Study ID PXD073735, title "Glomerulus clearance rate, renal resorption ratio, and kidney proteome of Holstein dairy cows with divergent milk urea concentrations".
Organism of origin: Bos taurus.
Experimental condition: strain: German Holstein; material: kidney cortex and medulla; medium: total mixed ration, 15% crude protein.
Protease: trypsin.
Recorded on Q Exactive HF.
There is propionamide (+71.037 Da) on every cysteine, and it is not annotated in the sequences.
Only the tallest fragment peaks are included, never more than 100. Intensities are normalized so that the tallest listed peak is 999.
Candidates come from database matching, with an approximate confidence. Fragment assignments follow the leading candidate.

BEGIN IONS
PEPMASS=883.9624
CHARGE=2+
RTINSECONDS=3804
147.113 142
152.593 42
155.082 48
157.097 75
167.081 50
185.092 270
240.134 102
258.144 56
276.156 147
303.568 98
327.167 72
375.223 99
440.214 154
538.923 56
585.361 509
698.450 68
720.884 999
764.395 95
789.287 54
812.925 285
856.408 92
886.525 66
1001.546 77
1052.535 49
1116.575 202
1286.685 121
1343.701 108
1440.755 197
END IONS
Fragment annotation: [(720.884, "y14++"), (585.361, "y5+"), (812.925, "y16++"), (185.092, "internal PS"), (1116.575, "y10+"), (1440.755, "y14+"), (440.214, "internal PGGLD"), (276.156, "y2+"), (147.113, "y1+"), (1286.685, "y12+"), (1343.701, "y13+"), (240.134, "b3+"), (375.223, "y3+"), (764.395, "y15++"), (1001.546, "y9+"), (157.097, "internal PS-CO"), (327.167, "b4+"), (698.450, "y6+"), (886.525, "y8+"), (258.144, "y2-H2O+"), (167.081, "internal PS-H2O"), (155.082, "internal PG")]
Top candidate: AAPSPGGLDDSTLPLVEK
P(correct): 0.99
Modifications: none
Precursor mass error: +0.3 ppm
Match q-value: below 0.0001
Protein: ARVCF delta catenin family member (ARVCF, A0A3Q1LPQ8)
Protein positions: 871-888
Organism: Bos taurus
Measured neutral mass: 1765.910 Da